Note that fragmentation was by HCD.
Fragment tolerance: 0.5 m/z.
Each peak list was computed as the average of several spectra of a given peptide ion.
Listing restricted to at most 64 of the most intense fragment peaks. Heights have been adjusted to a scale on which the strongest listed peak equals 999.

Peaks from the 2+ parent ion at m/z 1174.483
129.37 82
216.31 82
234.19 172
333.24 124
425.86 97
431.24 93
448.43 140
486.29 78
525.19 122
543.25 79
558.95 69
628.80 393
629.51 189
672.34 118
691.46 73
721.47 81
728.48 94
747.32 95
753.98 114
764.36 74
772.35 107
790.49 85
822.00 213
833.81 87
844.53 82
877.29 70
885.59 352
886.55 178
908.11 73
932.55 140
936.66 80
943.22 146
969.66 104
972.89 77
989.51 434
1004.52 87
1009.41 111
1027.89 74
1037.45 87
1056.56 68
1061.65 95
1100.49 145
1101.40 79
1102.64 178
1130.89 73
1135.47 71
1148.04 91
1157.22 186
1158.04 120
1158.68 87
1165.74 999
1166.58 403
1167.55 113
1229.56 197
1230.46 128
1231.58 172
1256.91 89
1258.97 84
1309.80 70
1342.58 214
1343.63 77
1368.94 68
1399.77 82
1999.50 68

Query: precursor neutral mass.
2346.951 Da, the result of (m/z minus 1.00728) times 2.

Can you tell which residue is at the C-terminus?
The residue is lysine (K).

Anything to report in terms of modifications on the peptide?
Yes; carbamidomethylation on C1.

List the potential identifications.
C[Carbamidomethyl]DNSTETGDHELGPNGTDDVSK
Confidence: 0.99

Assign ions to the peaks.
234.19 y2; 333.24 y3; 431.24 y4-NH3; 448.43 y4; 721.47 y7; 932.55 y9; 936.66 y18++; 989.51 y10; 1027.89 y20-H2O++; 1100.49 b10-NH3; 1101.40 b10-NH3 isotope; 1102.64 y11; 1165.74 prec-H2O++; 1231.58 y12; 1342.58 b12-NH3; 1343.63 b12-NH3 isotope

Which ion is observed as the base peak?
m/z 1165.74 is prec-H2O++: the whole peptide after loss of water.

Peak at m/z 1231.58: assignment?
That peak, m/z 1231.58, is y12: the last 12 residues (ELGPNGTDDVSK), charge 1+.

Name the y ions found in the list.
y2, y3, y4, y7, y9, y10, y11, y12 and y18.